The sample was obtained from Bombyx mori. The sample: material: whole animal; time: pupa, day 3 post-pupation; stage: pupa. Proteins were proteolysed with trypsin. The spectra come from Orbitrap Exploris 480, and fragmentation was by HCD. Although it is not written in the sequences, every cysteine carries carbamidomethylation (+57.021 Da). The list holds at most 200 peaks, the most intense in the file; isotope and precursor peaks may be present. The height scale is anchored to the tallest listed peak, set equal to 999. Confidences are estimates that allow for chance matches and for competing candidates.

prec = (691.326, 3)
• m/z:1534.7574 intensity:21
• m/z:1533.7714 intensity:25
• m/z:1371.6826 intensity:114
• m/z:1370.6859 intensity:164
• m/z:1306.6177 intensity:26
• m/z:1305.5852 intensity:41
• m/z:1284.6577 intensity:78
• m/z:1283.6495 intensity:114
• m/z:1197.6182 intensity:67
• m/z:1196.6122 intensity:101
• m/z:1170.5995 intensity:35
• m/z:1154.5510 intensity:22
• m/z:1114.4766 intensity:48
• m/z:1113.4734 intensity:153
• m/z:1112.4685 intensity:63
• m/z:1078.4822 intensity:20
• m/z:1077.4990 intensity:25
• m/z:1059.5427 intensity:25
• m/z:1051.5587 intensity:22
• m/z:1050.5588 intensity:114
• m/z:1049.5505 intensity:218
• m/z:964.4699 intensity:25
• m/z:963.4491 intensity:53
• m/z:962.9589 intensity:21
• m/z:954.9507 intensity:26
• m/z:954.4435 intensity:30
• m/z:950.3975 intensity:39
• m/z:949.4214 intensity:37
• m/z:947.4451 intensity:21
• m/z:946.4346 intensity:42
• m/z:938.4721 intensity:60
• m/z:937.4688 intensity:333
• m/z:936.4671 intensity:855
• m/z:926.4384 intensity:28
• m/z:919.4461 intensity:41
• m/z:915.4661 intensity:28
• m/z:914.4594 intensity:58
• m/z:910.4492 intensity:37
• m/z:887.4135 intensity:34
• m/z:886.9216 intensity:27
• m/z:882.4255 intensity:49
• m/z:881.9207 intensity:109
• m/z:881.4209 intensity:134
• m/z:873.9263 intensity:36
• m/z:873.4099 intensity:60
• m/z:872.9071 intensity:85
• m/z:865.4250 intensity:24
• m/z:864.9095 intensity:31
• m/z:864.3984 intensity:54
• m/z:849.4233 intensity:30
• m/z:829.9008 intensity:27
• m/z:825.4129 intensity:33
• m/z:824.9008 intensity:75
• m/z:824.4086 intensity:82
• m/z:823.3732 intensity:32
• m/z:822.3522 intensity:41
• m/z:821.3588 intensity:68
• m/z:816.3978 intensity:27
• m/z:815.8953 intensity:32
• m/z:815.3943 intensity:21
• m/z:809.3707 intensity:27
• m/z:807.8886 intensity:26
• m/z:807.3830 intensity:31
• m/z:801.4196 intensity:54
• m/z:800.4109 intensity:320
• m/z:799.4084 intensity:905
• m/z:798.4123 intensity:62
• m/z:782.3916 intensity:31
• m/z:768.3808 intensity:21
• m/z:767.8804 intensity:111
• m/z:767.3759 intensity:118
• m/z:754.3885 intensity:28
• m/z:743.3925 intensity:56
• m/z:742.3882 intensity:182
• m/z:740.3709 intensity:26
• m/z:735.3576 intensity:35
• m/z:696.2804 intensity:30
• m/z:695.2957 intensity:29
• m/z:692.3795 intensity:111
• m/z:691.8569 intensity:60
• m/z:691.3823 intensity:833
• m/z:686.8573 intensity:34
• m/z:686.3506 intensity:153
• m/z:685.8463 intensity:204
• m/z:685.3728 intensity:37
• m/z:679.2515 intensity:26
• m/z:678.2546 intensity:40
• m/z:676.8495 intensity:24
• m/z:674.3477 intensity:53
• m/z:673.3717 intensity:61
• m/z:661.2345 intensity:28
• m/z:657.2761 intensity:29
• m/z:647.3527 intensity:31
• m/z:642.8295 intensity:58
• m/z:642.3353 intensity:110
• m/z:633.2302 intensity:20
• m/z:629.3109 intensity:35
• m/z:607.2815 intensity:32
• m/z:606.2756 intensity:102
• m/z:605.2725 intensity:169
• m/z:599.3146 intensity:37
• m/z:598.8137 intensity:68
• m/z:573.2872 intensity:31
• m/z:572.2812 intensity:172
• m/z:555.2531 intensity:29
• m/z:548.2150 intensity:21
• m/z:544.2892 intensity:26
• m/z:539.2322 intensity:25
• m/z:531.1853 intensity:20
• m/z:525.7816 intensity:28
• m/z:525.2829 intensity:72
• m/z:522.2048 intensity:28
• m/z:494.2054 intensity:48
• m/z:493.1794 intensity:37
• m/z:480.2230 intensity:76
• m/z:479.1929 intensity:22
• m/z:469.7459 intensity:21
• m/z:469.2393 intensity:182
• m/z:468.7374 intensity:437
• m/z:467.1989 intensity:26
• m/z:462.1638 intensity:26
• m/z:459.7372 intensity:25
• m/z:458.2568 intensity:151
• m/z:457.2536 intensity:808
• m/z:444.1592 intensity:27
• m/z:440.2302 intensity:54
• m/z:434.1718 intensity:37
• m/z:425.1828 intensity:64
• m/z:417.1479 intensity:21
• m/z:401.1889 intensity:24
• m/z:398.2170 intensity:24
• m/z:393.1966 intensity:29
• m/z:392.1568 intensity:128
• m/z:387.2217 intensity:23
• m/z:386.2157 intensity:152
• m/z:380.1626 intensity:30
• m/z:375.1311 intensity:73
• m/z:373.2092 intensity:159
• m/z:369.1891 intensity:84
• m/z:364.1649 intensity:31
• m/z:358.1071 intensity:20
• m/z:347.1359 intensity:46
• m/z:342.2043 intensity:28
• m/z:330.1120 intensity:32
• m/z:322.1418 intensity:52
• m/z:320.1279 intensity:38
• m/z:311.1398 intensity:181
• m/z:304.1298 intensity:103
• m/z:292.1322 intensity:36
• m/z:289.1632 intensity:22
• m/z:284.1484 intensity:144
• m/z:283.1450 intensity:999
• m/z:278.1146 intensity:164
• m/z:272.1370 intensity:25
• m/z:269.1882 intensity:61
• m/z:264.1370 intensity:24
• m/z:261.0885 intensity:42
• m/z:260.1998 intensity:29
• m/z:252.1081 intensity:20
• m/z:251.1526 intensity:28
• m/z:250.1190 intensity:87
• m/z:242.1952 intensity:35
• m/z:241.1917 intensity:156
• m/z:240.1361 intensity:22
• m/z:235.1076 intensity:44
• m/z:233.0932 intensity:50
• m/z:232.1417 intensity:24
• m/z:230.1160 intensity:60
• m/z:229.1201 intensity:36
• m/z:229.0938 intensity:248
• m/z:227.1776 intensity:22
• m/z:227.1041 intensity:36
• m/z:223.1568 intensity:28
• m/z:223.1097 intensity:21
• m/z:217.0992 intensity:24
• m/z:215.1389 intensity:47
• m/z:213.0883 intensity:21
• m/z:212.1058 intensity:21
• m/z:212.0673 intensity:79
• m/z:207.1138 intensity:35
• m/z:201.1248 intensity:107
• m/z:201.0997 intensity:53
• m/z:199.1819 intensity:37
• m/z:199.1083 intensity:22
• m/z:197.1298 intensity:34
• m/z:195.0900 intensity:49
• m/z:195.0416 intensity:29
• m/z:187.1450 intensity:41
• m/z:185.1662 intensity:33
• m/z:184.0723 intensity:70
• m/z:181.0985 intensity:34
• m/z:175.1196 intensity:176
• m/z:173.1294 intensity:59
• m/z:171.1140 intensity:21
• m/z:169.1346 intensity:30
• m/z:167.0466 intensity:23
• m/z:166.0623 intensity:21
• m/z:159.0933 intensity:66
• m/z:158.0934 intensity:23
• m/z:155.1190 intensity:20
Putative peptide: FYNNYSSFIHGGLDAPNR
ID confidence: confident, 99%
Molecular formula: C94H130N26O28
Calculated mass: 2070.9548 Da
Cleavages seen: 16 of 17
Protein: Ras GTPase-activating protein-binding protein 2 (A0A8R2QW20)
Observed mass: 2070.956 Da
Fragment matches: y_1 at 175.1196, y_2 at 289.1632, y_3 at 386.2157, y_4 at 457.2536, y_5 at 572.2812, y_7 at 742.3882, y_8 at 799.4084, y_9 at 936.4671, y_9 2+ at 468.7374, y_10 at 1049.5505, y_10 2+ at 525.2829, y_11 at 1196.6122, y_11 2+ at 598.8137, y_12 at 1283.6495, y_12 2+ at 642.3353, y_13 at 1370.6859, y_13 2+ at 685.8463, y_14 2+ at 767.3759, y_16 2+ at 881.4209, y_17 2+ at 962.9589, b_2 at 311.1398, b_3 at 425.1828, b_4 at 539.2322, y_1-NH3 at 158.0934, y_2-NH3 at 272.1370, y_3-NH3 at 369.1891, y_4-NH3 at 440.2302, y_5-NH3 at 555.2531, y_9-NH3 at 919.4461, y_9-H2O 2+ at 459.7372, y_15-H2O 2+ at 815.3943, y_16-NH3 2+ at 872.9071, y_17-NH3 2+ at 954.4435, b_4-NH3 at 522.2048, a_2 at 283.1450, internal GL at 171.1140, internal HG at 195.0900, internal NN-CO at 201.0997, internal LD-CO at 201.1248, internal SF-CO at 207.1138, internal PN at 212.1058, internal SF-H2O at 217.0992, internal IH-CO at 223.1568, internal NN at 229.0938, internal LD at 229.1201, internal SF at 235.1076, internal YN-CO at 250.1190, internal IH at 251.1526, internal HGG at 252.1081, internal YN at 278.1146, internal SSF-H2O at 304.1298, internal SSF at 322.1418, internal YNN at 392.1568, internal FIH at 398.2170, internal NNYS at 479.1929, a_2 isotope at 284.1484, y_3 isotope at 387.2217, y_4 isotope at 458.2568, y_9 2+ isotope at 469.2393, y_10 2+ isotope at 525.7816, y_5 isotope at 573.2872, y_11 2+ isotope at 599.3146, y_13 2+ isotope at 686.3506, y_13 2+ 2nd isotope at 686.8573, y_7 isotope at 743.3925, y_14 2+ isotope at 767.8804, y_14 2+ 2nd isotope at 768.3808, y_8 isotope at 800.4109, y_8 2nd isotope at 801.4196, y_15-H2O 2+ isotope at 815.8953, y_15-H2O 2+ 2nd isotope at 816.3978, y_16-NH3 2+ isotope at 873.4099, y_16 2+ isotope at 881.9207, y_16 2+ 2nd isotope at 882.4255, y_9 isotope at 937.4688, y_9 2nd isotope at 938.4721, y_17-NH3 2+ isotope at 954.9507, y_10 isotope at 1050.5588, y_10 2nd isotope at 1051.5587, y_11 isotope at 1197.6182, y_12 isotope at 1284.6577, y_13 isotope at 1371.6826